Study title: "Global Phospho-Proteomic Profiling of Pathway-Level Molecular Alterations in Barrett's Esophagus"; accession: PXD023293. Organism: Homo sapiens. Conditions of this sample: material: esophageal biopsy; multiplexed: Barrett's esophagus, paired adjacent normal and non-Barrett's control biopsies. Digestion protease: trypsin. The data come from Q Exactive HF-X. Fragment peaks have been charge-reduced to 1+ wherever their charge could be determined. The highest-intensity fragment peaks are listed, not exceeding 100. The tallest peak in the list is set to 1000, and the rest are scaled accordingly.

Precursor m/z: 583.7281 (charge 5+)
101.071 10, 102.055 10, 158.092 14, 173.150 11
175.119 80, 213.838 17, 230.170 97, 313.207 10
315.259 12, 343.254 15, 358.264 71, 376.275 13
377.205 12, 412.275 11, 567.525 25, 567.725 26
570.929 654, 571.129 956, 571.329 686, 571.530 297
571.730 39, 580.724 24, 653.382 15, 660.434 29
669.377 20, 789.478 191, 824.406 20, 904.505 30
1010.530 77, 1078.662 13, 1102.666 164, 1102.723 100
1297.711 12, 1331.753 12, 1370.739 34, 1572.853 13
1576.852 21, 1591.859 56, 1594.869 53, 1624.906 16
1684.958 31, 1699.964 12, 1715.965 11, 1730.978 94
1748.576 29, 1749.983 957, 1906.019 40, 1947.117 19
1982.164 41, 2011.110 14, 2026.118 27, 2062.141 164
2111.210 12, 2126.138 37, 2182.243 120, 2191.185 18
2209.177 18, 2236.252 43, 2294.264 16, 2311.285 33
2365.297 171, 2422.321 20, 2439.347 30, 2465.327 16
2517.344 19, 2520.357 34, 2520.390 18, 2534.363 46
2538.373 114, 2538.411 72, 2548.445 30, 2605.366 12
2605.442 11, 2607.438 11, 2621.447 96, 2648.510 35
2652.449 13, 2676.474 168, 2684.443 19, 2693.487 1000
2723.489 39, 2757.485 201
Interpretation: (+229.16)-M(+15.99)VQEAEK(+229.16)YK(+229.16)AEDEK(+229.16)QR
Confidence in the match: high, 90%
Chemical formula: C115[13C]16H216N28[15N]4O39S; Monoisotopic mass: 2913.6041 Da; Share of listed intensity explained: 48%; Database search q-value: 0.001; Source protein: Heat shock cognate 71 kDa protein (HSPA8, P11142); Residues: 518-533; Neutral mass: 2913.604 Da
Peak assignments: 571.129 parent-CH4SO^5 isotope; 571.329 parent-CH4SO^5 2nd isotope; 570.929 parent-CH4SO^5; 571.530 parent-CH4SO^5 3rd isotope; 789.478 y4; 2062.141 b12-CH4SO; 2182.243 y12; 230.170 whole tag; 175.119 y1; 2538.411 y15; 1982.164 y10; 2723.489 b15-NH3; 2126.138 b12; 2311.285 y13; 2439.347 y14; 2548.445 b14-CH4SO; 904.505 y5; 660.434 y3; 2422.321 y14-NH3; 669.377 b4-CH4SO; 1947.117 b11-CH4SO; 2191.185 b13-CH4SO; 2520.390 y15-H2O; 2294.264 y13-NH3; 1624.906 y9; 2011.110 b11; 158.092 y1-NH3; 377.205 b1; 2111.210 y11; 1297.711 b14-H2O^2; 412.275 b2-CH4SO; 102.055 immonium E; 101.071 immonium Q